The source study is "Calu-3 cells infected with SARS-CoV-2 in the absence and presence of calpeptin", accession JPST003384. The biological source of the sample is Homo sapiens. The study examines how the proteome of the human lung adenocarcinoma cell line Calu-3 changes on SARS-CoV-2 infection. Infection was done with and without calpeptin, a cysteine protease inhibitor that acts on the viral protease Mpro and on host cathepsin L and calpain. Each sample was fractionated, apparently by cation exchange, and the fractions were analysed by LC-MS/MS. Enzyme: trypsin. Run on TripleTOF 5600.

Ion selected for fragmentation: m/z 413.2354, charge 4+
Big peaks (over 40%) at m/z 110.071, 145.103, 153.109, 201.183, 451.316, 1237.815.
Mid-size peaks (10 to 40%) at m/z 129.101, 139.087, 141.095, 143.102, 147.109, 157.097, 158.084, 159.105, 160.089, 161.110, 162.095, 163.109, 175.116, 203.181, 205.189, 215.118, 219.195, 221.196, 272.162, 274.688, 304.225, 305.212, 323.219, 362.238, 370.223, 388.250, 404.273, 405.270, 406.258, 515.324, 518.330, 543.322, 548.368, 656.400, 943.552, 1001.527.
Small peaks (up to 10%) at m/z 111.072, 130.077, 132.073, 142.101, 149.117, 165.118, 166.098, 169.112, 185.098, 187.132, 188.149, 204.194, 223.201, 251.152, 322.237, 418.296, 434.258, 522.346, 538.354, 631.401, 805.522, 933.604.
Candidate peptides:
  [+304.2054]-THLTEDTPK[+304.2054], probability 0.98
PTMs: an iTRAQ 8-plex tag on the N-terminus and an iTRAQ 8-plex tag on K9
Chemical formula: C58[13C]14H120N18[15N]2O23
Error: -7.3 ppm
Matched intensity: 24%
Bonds covered: 5 of 8
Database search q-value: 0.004
From protein: Sterol-4-alpha-carboxylate 3-dehydrogenase, decarboxylating (NSDHL, Q15738)
Protein positions: 16-24
Ions assigned: 451.316 (y1 +K[+304.2054]), 548.368 (y2 +P), 274.688 (y2++), 406.258 (b1 +[+304.2054]-T), 543.322 (b2 +H), 272.162 (b2++), 656.400 (b3 +L), 631.401 (y3-H2O), 370.223 (b4-H2O++), 515.324 (a2), 110.071 (immonium H), 305.212 (whole tag)